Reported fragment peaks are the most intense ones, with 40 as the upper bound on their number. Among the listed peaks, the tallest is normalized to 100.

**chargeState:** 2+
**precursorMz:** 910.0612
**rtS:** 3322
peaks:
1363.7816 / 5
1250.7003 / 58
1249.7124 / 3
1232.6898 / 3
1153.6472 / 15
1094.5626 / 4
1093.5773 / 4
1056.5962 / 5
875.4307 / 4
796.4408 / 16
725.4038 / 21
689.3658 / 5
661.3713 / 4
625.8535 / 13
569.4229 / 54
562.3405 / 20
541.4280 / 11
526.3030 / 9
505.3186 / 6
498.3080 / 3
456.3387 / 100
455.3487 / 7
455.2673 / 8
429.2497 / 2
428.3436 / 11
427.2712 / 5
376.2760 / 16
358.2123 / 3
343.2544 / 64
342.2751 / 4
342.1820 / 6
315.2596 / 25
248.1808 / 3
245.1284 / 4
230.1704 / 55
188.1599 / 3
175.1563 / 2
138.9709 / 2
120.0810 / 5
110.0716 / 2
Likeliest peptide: [TMT6plex]-IIIPPFLAYGEK[TMT6plex] (very strong)
Molecular formula: C84[13C]8H145N15[15N]2O20 | Precursor error: +1.0 ppm | Taxon: Homo sapiens | Precursor neutral mass: 1818.108 Da | Order not fixed by the main ion series: none
Fragment annotation: [(376.28, "y1"), (505.32, "y2"), (562.34, "y3"), (725.40, "y4"), (796.44, "y5"), (455.27, "y6^2+"), (1056.60, "y7"), (1153.65, "y8"), (1250.70, "y9"), (625.85, "y9^2+"), (1363.78, "y10"), (343.25, "b1"), (456.34, "b2"), (569.42, "b3"), (1232.69, "y9-H2O"), (315.26, "a1"), (428.34, "a2"), (541.43, "a3"), (245.13, "PF internal"), (342.18, "PPF internal"), (358.21, "PFL internal"), (429.25, "PFLA internal"), (526.30, "PPFLA internal"), (689.37, "PPFLAY internal"), (120.08, "F immonium"), (230.17, "whole tag")]

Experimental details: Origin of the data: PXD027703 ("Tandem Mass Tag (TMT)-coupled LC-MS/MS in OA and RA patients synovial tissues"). This sample is of Homo sapiens origin. Recorded for this sample: run type: fraction series; material: synovial tissue; mixed groups: rheumatoid arthritis pools and osteoarthritis pools; extract: high pH reversed-phase peptide fraction. Proteins were digested with trypsin. MS2 spectra: HCD, acquired on Q Exactive.